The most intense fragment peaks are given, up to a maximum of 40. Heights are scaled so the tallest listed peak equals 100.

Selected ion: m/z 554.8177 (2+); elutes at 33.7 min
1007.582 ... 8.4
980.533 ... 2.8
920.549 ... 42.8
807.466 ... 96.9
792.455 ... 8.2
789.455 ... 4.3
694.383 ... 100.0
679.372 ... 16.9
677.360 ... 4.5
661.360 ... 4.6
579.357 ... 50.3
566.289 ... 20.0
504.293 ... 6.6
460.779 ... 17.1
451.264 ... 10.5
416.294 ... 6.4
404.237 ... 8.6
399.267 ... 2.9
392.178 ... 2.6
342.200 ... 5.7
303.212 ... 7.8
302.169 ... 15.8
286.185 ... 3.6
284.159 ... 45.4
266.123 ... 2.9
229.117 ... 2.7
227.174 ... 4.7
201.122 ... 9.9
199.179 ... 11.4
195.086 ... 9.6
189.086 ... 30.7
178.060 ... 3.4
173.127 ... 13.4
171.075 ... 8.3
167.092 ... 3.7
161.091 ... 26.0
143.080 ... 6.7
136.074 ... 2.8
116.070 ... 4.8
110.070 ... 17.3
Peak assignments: y2 at 303.212 | y3 at 416.294 | y4 at 579.357 | y5 at 694.383 | y6 at 807.466 | y6(2+) at 404.237 | y7 at 920.549 | y7(2+) at 460.779 | y8 at 1007.582 | y8(2+) at 504.293 | b2 at 189.086 | b3 at 302.169 | y2-NH3 at 286.185 | y3-NH3 at 399.267 | y5-NH3 at 677.360 | y6-H2O at 789.455 | b2-H2O at 171.075 | b3-H2O at 284.159 | a2 at 161.091 | int(SL-CO) at 173.127 | int(LL-CO) at 199.179 | int(SL) at 201.122 | int(LL) at 227.174 | int(LD) at 229.117 | int(LLD) at 342.200 | int(LDY) at 392.178 | imm Y at 136.074
Peptide candidates: {"TSLLDYIRK": "very strong, 99%"}
Mods: none
Chemical formula: C50H85N13O15
Precursor error: -7.2 ppm
Backbone bonds with an ion: 7 of 8
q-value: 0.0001
Protein: Translation initiation factor IF-2 (infB, A5FJF9)
Measured neutral mass: 1107.621 Da
Residues whose order the peaks leave open: R8-K9

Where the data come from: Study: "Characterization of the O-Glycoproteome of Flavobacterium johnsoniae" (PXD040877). Species: Flavobacterium johnsoniae UW101. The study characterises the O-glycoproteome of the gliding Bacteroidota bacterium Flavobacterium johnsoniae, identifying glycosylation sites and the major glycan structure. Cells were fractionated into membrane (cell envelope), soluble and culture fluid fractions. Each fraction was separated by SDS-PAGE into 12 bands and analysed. Sample details: strain: UW101; material: soluble fraction; extract: SDS-PAGE gel bands, trypsin digest. The enzyme used for digestion was trypsin. Spectrometer: Orbitrap Fusion Lumos.